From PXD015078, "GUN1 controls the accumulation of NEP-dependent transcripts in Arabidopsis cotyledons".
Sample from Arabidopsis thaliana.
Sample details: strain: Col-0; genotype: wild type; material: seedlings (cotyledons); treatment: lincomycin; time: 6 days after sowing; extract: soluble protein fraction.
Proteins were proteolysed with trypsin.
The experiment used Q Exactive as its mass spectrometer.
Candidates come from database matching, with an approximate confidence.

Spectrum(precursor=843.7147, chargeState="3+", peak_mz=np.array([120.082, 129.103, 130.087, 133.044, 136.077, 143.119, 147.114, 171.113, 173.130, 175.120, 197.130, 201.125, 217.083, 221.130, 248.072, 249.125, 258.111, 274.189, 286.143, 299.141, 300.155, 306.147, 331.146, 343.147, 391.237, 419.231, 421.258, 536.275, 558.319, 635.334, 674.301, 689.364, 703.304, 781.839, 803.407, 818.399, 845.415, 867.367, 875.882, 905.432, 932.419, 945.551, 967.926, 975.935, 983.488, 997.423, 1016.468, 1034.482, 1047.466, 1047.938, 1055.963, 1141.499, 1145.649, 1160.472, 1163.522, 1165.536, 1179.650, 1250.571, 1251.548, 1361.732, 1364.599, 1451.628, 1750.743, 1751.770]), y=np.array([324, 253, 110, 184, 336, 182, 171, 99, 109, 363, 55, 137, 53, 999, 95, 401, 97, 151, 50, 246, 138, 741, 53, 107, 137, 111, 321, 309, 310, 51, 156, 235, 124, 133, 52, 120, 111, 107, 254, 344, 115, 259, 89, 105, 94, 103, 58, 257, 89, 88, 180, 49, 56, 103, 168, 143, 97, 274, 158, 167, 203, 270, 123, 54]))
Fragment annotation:
175.12,y1
274.19,y2
421.26,y3
558.32,y4
689.36,y5
818.40,y6
905.43,y7
1034.48,y8
1163.52,y9
1364.60,y11
1451.63,y12
1750.74,y15
875.88,y15++
932.42,y16++
975.94,y17++
1055.96,y18++
249.13,b2
306.15,b3
419.23,b4
1165.54,b11
1016.47,y8-H2O
781.84,y13-NH3++
867.37,y15-NH3++
221.13,a2
391.24,a4
143.12,int. GI-CO
171.11,int. GI
173.13,int. SL-CO
201.13,int. SL
217.08,int. SE
248.07,int. C(+57.02)S
331.15,int. GIC(+57.02)
120.08,imm. F
133.04,imm. C(cam)
Match: TFGIC(+57.02)SLGNQSNSEESEMHFVR
How sure: 99%
Calculated monoisotopic mass: 2528.1060 Da | Precursor error: +6.4 ppm | Share of listed intensity explained: 65% | Bonds covered: 17 of 21 | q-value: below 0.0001 | Neutral mass: 2528.122 Da | Stretches of unproven order: T1-F2, G8-Q10, N12-S13